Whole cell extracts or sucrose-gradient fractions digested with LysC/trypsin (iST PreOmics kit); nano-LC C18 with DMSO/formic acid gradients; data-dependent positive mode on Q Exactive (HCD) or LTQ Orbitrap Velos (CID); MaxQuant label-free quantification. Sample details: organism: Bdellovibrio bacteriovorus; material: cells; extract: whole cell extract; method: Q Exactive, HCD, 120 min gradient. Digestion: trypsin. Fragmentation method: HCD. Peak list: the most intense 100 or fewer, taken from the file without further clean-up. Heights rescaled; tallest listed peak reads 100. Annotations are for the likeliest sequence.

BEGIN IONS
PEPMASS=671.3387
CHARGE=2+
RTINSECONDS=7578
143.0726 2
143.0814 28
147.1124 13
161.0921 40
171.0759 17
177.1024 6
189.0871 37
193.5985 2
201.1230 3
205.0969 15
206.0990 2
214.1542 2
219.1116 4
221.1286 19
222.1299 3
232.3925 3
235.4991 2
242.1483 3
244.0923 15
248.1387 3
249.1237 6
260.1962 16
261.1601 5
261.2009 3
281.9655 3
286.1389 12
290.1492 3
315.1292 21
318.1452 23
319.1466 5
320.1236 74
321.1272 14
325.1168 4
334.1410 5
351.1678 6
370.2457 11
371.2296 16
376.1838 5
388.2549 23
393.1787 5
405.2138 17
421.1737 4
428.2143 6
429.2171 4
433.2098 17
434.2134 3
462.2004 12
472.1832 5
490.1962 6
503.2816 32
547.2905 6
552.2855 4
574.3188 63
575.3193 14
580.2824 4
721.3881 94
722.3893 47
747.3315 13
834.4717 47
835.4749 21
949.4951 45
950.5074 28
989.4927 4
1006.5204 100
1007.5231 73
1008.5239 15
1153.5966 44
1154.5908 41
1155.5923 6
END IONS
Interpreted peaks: y1 at 147.1124; y2 at 260.1962; y3 at 388.2549; y4 at 503.2816; y5 at 574.3188; y6 at 721.3881; y7 at 834.4717; y8 at 949.4951; y9 at 1006.5204; y10 at 1153.5966; b2 at 189.0871; b4 at 393.1787; y3-H2O at 370.2457; y3-NH3 at 371.2296; y9-NH3 at 989.4927; b2-H2O at 171.0759; b3-H2O at 318.1452; b5-H2O at 490.1962; a2 at 161.0921; internal FG-CO at 177.1024; internal FG at 205.0969; internal QL-CO at 214.1542; internal FA at 219.1116; internal TF-CO at 221.1286; internal QL at 242.1483; internal DQ at 244.0923; internal TF at 249.1237; internal LF at 261.1601; internal GDL at 286.1389; internal ADQ at 315.1292; internal FGD at 320.1236; internal FAD at 334.1410; internal DLF at 376.1838; internal TFGD at 421.1737; internal ADQL at 428.2143; internal FGDL at 433.2098; internal FADQ at 462.2004; internal FG isotope at 206.0990; internal TF-CO isotope at 222.1299; y2 isotope at 261.2009; b3-H2O isotope at 319.1466; internal FGD isotope at 321.1272; internal FGDL isotope at 434.2134; y5 isotope at 575.3193; y6 isotope at 722.3893; y7 isotope at 835.4749; y9 isotope at 1007.5231; y9 2nd isotope at 1008.5239; y10 isotope at 1154.5908; y10 2nd isotope at 1155.5923
Putative peptide: STFGDLFADQLK
Reliability: 0.99
Mods: none | Mass error: +1.2 ppm | Observed mass: 1340.663 Da